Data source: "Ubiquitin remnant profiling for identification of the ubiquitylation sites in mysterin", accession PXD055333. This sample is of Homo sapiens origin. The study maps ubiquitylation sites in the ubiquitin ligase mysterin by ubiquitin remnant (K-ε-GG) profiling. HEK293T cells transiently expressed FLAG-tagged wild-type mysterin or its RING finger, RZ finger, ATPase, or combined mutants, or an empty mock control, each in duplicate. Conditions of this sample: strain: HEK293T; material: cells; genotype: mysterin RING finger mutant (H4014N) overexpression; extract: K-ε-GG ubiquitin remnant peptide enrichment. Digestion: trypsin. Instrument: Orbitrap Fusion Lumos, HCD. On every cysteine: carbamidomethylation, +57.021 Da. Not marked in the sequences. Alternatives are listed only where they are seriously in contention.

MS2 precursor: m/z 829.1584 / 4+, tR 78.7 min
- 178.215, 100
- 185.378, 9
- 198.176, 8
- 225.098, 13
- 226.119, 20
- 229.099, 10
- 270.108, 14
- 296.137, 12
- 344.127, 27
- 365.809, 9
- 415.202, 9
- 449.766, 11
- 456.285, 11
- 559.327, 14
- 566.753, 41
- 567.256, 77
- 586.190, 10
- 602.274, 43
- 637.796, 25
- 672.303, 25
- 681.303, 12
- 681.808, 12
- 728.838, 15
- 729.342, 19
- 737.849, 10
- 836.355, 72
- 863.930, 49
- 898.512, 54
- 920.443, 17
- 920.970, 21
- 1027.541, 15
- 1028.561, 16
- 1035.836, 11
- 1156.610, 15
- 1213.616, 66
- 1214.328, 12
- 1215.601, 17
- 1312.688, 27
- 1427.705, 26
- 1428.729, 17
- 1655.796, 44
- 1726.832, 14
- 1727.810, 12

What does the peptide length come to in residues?
The peptide has 32 residues.

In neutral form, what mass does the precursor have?
It comes to 3312.604 Da, via (m/z − 1.00728) × 4.

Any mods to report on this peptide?
Yes, the peptide has a diglycine remnant of ubiquitin on K29.

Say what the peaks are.
559.33	y(4)
898.51	y(7) +PLE
449.77	y(7)++
1027.54	y(8) +E
1156.61	y(9) +E
1213.62	y(10) +G
1312.69	y(11) +V
1427.71	y(12) +D
1655.80	y(14) +PM
1726.83	y(15) +A
863.93	y(15)++
225.10	b(2) +SH
296.14	b(3) +A
567.26	b(6) +AEA
836.36	b(9) +PGD
566.75	b(12)++ +PQA
602.27	b(13)++ +A
637.80	b(14)++ +A
681.30	b(15)++ +S
737.85	b(16)++ +L
672.30	b(15)-H2O++
728.84	b(16)-H2O++
729.34	b(16)-NH3++
226.12	int PQ
229.10	int PM
270.11	int PGD
344.13	int PMD
681.81	b(15)++ isotope

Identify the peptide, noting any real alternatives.
SHAAEAPGDPQAAASLLAPMDVGEEPLEK[GG]AAR, confident

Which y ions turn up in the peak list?
y4, y7, y8, y9, y10, y11, y12, y14 and y15.

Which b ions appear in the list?
b2, b3, b6, b9, b12, b13, b14, b15 and b16.

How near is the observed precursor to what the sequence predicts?
m/z calculated: 829.1584. Resulting error: 0.0 ppm.

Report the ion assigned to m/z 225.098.
m/z 225.098: b(2), the first 2 residues (SH), charge 1+.